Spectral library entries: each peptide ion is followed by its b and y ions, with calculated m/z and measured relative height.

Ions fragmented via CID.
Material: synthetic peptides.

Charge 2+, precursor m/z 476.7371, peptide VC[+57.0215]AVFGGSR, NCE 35
693.37,"100.0" y(7)
523.26,"62.0" y(5)
260.11,"37.0" b(2)
622.33,"37.0" y(6)
331.14,"33.0" b(3)
430.21,"29.0" b(4)
376.19,"25.0" y(4)
427.20,"17.0" y(8)++
175.12,"11.0" y(1)
577.28,"11.0" b(5)
319.17,"4.0" y(3)
778.36,"4.0" b(8)
853.40,"4.0" y(8)
262.15,"2.0" y(2)
691.32,"2.0" b(7)
347.19,"1.0" y(7)++
634.30,"1.0" b(6)

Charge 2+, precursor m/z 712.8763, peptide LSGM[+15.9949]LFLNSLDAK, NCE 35
907.49,"100.0" y(8)
760.42,"89.3" y(7)
647.34,"85.7" y(6)
533.29,"42.8" y(5)
1020.57,"42.8" y(9)
612.82,"39.3" y(11)++
778.42,"39.3" b(7)
665.33,"28.6" b(6)
518.26,"25.0" b(5)
656.33,"25.0" y(12)++
333.18,"21.4" y(3)
892.46,"21.4" b(8)
1207.60,"21.4" b(11)
405.18,"14.3" b(4)
446.26,"14.3" y(4)
218.15,"10.7" y(2)
454.25,"10.7" y(8)++
584.31,"10.7" y(10)++
1092.58,"10.7" b(10)
1224.63,"10.7" y(11)
1278.64,"10.7" b(12)
979.49,"7.1" b(9)
1167.61,"7.1" y(10)

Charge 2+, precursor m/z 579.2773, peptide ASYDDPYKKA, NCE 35
606.36,"100.0" y(5)
500.24,"69.0" y(8)++
543.76,"63.0" y(9)++
552.19,"40.0" b(5)
721.39,"32.0" y(6)
534.75,"26.0" b(9)++
836.41,"22.0" y(7)
940.40,"18.0" b(8)
437.17,"15.0" b(4)
218.15,"13.0" y(2)
303.68,"13.0" y(5)++
999.48,"13.0" y(8)
812.31,"12.0" b(7)
509.31,"8.0" y(4)
346.24,"7.0" y(3)
418.71,"7.0" y(7)++
361.20,"5.0" y(6)++
322.14,"2.0" b(3)
649.25,"1.0" b(6)
1086.51,"1.0" y(9)

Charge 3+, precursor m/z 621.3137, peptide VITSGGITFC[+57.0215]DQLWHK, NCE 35
825.39,"100.0" y(14)++
774.87,"8.0" y(13)++
731.35,"7.0" y(12)++
213.16,"3.0" b(2)
567.26,"2.0" y(8)++
702.84,"2.0" y(11)++
583.34,"1.0" y(4)
881.93,"1.0" y(15)++

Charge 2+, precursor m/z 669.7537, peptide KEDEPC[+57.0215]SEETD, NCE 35
603.23,"100.0" b(10)++
837.29,"79.0" y(7)
502.21,"67.0" b(4)
1104.42,"33.0" b(9)
759.30,"20.0" b(6)
975.37,"20.0" b(8)
580.21,"15.0" y(5)
846.33,"11.0" b(7)
235.09,"9.0" y(2)
552.71,"8.0" b(9)++
364.14,"5.0" y(3)
966.34,"5.0" y(8)
373.17,"4.0" b(3)
258.14,"3.0" b(2)
493.18,"3.0" y(4)
599.27,"2.0" b(5)
740.24,"2.0" y(6)
1081.36,"2.0" y(9)
488.19,"1.0" b(8)++
1205.46,"1.0" b(10)

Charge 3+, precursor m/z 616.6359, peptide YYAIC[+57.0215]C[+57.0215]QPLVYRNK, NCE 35
761.39,"100.0" y(12)++
669.33,"21.0" y(10)++
725.87,"21.0" y(11)++
327.13,"10.0" b(2)
842.92,"8.0" y(13)++
398.17,"6.0" b(3)
589.31,"3.0" y(9)++
511.26,"2.0" b(4)

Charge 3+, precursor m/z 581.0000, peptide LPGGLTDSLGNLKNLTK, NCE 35
765.93,"100.0" y(15)++
814.45,"41.2" y(16)++
652.36,"11.8" y(12)++
737.42,"11.8" y(14)++
741.38,"11.8" b(8)
601.84,"5.9" y(11)++
603.38,"5.9" y(5)
654.35,"5.9" b(7)
708.91,"5.9" y(13)++
797.94,"5.9" b(16)++
211.14,"2.9" b(2)
475.29,"2.9" y(4)
716.47,"2.9" y(6)
747.42,"2.9" b(15)++

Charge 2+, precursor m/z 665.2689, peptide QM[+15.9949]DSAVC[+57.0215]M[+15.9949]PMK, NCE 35
682.27,"100.0" y(5)
781.34,"54.5" y(6)
391.13,"48.5" b(3)
648.27,"48.5" b(6)
522.24,"27.3" y(4)
601.24,"21.2" y(10)++
852.38,"21.2" y(7)
1054.44,"21.2" y(9)
939.41,"18.2" y(8)
527.72,"6.1" y(9)++
549.20,"6.1" b(5)
1183.43,"6.1" b(10)
276.10,"3.0" b(2)
470.21,"3.0" y(8)++
478.16,"3.0" b(4)